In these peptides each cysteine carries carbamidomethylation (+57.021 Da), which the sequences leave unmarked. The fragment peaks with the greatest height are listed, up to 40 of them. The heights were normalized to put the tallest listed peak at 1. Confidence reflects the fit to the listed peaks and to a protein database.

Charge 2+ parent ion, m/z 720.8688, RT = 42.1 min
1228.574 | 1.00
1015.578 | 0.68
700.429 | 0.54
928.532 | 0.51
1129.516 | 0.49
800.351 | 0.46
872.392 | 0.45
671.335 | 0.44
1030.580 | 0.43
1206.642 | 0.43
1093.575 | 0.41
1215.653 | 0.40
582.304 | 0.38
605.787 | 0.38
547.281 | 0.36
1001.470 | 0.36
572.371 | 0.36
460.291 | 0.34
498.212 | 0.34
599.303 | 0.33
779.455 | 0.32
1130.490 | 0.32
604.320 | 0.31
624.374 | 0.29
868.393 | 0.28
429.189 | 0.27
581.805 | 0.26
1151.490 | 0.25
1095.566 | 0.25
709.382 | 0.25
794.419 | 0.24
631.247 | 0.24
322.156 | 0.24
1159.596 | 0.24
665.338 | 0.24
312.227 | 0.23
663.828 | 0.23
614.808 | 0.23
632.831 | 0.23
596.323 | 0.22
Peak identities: y_7 = 800.351; y_10 = 1129.516; y_11 = 1228.574; y_11^2+ = 614.808; y_12^2+ = 671.335; b_3 = 312.227; b_10 = 1093.575; b_10^2+ = 547.281; b_11 = 1206.642; y_11-H2O^2+ = 605.787
ID: VLVETVHPSMLTD - near certain
Modifications: none
Calculated mass: 1439.7330 Da
Precursor error: -6.9 ppm
Cleavages seen: 6 of 12
Neutral mass: 1439.723 Da
Termini: one end was not made by the enzyme
Stretches of unproven order: E4-V6, H7-M10, T12-D13

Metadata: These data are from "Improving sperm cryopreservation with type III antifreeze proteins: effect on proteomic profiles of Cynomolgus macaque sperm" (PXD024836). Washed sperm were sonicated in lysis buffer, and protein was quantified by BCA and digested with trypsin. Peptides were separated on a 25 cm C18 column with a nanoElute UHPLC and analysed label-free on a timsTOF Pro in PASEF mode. Protease used: trypsin. Data were collected on timsTOF Pro.